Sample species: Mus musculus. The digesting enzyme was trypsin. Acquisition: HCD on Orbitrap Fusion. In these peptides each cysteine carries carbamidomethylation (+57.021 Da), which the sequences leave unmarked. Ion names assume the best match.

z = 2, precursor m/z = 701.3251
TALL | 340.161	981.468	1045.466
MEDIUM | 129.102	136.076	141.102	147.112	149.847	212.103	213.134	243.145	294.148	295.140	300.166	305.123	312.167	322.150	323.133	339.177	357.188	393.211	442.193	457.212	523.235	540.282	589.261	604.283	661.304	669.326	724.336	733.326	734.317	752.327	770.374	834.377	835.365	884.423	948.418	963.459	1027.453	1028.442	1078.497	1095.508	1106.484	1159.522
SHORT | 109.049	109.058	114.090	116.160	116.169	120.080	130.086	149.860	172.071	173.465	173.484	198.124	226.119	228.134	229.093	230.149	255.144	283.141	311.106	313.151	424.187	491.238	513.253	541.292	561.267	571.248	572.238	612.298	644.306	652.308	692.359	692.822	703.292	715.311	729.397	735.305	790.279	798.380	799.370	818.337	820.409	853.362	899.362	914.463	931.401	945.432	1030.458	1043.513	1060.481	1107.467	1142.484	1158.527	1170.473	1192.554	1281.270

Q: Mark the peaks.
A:
* 147.112 = y1 +K
* 294.148 = y2 +M(+15.99)
* 457.212 = y3 +Y
* 604.283 = y4 +F
* 733.326 = y5 +E
* 834.377 = y6 +T
* 948.418 = y7 +N
* 1045.466 = y8 +P
* 523.235 = y8²⁺
* 1159.522 = y9 +N
* 357.188 = b2 +K(+114.04)N
* 669.326 = b5 +PNT
* 798.380 = b6 +E
* 945.432 = b7 +F
* 129.102 = y1-H2O
* 130.086 = y1-NH3
* 230.149 = y2-CH4SO
* 393.211 = y3-CH4SO
* 540.282 = y4-CH4SO
* 715.311 = y5-H2O
* 931.401 = y7-NH3
* 981.468 = y8-CH4SO
* 1027.453 = y8-H2O
* 1028.442 = y8-NH3
* 491.238 = y8-CH4SO²⁺
* 1095.508 = y9-CH4SO
* 1142.484 = y9-NH3
* 571.248 = y9-H2O²⁺
* 339.177 = b2-H2O
* 340.161 = b2-NH3
* 652.308 = b5-NH3
* 770.374 = a6
* 692.822 = precursor-NH3²⁺
* 295.140 = internal-PNT-H2O
* 313.151 = internal-PNT
* 442.193 = internal-PNTE
* 589.261 = internal-PNTEF
* 752.327 = internal-PNTEFY
* 120.080 = imm. F
* 136.076 = imm. Y

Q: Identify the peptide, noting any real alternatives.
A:
- K(+114.04)NPNTEFYM(+15.99)K 0.99